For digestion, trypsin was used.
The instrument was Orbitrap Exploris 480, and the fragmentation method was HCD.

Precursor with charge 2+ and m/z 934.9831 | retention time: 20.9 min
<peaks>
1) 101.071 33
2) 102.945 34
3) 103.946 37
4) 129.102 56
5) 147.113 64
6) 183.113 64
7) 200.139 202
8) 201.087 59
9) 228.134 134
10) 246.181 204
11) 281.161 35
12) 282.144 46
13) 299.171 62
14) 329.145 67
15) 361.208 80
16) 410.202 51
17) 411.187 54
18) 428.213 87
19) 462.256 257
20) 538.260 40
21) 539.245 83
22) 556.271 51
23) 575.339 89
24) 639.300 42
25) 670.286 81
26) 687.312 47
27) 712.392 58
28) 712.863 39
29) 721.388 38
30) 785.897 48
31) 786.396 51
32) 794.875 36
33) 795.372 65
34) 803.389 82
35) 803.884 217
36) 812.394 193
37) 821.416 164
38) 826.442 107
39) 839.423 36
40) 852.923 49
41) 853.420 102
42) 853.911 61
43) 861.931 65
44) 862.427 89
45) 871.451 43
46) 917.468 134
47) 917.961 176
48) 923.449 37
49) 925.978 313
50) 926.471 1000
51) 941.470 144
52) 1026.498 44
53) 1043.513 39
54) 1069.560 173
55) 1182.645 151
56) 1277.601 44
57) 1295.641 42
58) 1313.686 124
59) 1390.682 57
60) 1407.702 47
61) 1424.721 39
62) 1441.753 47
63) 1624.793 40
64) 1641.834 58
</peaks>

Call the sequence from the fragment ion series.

Precursor record: m/z 934.9831 | charge 2+ | neutral mass 1867.952 Da.

Series: y; read from: C-terminus; start: water plus a proton (19.018):
y1 147.113: +128.095 = K
y2 246.181: +99.068 = V
y3 361.208: +115.027 = D
y4 462.256: +101.048 = T
y5 575.339: +113.083 = L/I
y6 712.392: +137.053 = H
y7 826.442: +114.050 = N
y8 941.470: +115.028 = D
y9 1069.560: +128.090 = K
y10 1182.645: +113.085 = L/I
y11 1313.686: +131.041 = M
y12 1441.753: +128.067 = Q
y14 1641.834: +200.081 = a gap (could be A + E, or C + P, in either order)
From the end of the y ladder to the whole peptide (MH+): 227.12 = a gap (could be A + R, or L/I + N, or Q + V, in either order)

b ladder as read from the N-terminus, with a proton (1.007) as the base:
b2 228.134: +227.127 = a gap (could be A + R, or L/I + N, or Q + V, in either order)
b3 299.171: +71.037 = A
b4 428.213: +129.042 = E
b5 556.271: +128.058 = Q
b6 687.312: +131.041 = M
b? 1043.513: +356.201 = an unread stretch
b? 1407.702: +364.189 = an unread stretch

These steps get as far as <227.127>AEQMLKDNHLTDVK, leaving the gaps open. L stands for leucine or isoleucine, which have the same mass.

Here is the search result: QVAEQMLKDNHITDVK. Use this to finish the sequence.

227.127: QV, 227.127 by calculation
Its calculated mass is 1867.946 Da, and the precursor gives 1867.952.

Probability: 99%
Annotated peaks: 926.471 p-NH3++ | 925.978 p-H2O++ | 462.256 y4+ | 803.884 b14-NH3++ | 246.181 y2+ | 200.139 a2+ | 812.394 b14++ | 1069.560 y9+ | 821.416 y14++ | 1182.645 y10+ | 941.470 y8+ | 228.134 b2+ | 1313.686 y11+ | 826.442 y7+ | 853.420 b15-NH3++ | 575.339 y5+ | 862.427 b15++ isotope | 428.213 b4+ | 539.245 b5-NH3+ | 803.389 b14-H2O++ | 670.286 b6-NH3+ | 361.208 y3+ | 329.145 int. AEQ | 861.931 b15++ | 147.113 y1+ | 299.171 b3+ | 201.087 int. AE | 1641.834 y14+ | 712.392 y6+ | 1390.682 b12-NH3+ | 129.102 y1-H2O+ | 411.187 b4-NH3+ | 410.202 b4-H2O+ | 786.396 y13++ isotope | 556.271 b5+ | 852.923 b15-H2O++ | 785.897 y13++ | 1441.753 y12+ | 1407.702 b12+ | 687.312 b6+ | 282.144 b3-NH3+ | 1026.498 b9-NH3+ | 1277.601 b11-NH3+ | 639.300 b11-NH3++ | 538.260 b5-H2O+ | 1624.793 y14-NH3+ | 1043.513 b9+ | 1424.721 y12-NH3+ | 712.863 y12-NH3++ | 923.449 y8-H2O+ | 281.161 b3-H2O+ | 101.071 a1+